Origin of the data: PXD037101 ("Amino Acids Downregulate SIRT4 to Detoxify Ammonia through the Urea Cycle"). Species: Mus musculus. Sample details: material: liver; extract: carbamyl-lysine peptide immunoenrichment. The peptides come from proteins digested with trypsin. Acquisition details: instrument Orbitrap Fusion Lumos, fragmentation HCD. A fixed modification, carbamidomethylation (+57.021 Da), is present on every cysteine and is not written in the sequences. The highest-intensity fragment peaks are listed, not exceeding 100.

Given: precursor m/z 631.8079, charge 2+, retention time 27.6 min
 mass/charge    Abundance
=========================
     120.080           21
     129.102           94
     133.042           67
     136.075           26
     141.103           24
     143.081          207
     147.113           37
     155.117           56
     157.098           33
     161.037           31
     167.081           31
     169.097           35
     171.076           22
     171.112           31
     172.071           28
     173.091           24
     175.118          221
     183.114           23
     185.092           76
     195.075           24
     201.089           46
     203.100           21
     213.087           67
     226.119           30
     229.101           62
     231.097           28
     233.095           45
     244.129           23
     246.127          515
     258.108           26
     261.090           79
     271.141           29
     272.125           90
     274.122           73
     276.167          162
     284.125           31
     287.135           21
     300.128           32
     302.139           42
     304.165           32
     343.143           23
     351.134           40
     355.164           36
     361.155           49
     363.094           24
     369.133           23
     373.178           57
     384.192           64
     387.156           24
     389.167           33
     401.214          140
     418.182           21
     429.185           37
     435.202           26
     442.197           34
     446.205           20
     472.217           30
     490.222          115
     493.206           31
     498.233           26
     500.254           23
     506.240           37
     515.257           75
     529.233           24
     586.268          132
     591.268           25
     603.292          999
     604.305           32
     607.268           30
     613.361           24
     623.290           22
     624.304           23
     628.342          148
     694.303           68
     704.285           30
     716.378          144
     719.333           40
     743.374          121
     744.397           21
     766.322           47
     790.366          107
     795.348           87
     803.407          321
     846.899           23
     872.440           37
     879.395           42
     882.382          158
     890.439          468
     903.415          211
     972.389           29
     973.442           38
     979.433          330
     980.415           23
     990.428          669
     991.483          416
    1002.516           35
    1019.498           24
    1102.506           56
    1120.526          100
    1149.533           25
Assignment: AAETSSIPAMER (very high, 99%)
Molecular formula: C51H87N15O20S | Cleavages seen: 10 of 11 | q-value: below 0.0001 | Protein: Acyl-CoA dehydrogenase family member 10 (Acad10, Q8K370) | Protein positions: 431-442 | Precursor neutral mass: 1261.601 Da
Assignments:
141.103 → internal-PA-CO
143.081 → b2
169.097 → internal-PA
173.091 → internal-AE-CO
175.118 → y1
201.089 → internal-AE
213.087 → internal-ET-H2O
231.097 → internal-ET
233.095 → internal-ME-CO
244.129 → a3
261.090 → internal-ME
272.125 → b3
287.135 → y2-NH3
304.165 → y2
355.164 → b4-H2O
373.178 → b4
389.167 → internal-AETS
418.182 → y3-NH3
435.202 → y3
442.197 → b5-H2O
506.240 → y4
529.233 → b6-H2O
586.268 → y5-NH3
603.292 → y5
623.290 → precursor-NH3 2+
716.378 → y6
803.407 → y7
872.440 → y8-H2O
890.439 → y8
991.483 → y9
1102.506 → y10-H2O
1120.526 → y10
Probable co-eluting peptide: CLSCDLNPER (2+, m/z 632.28): b2 274.122, b3 361.155, y3 401.214, y4 515.257, y5 628.342, y6 743.374, y8 990.428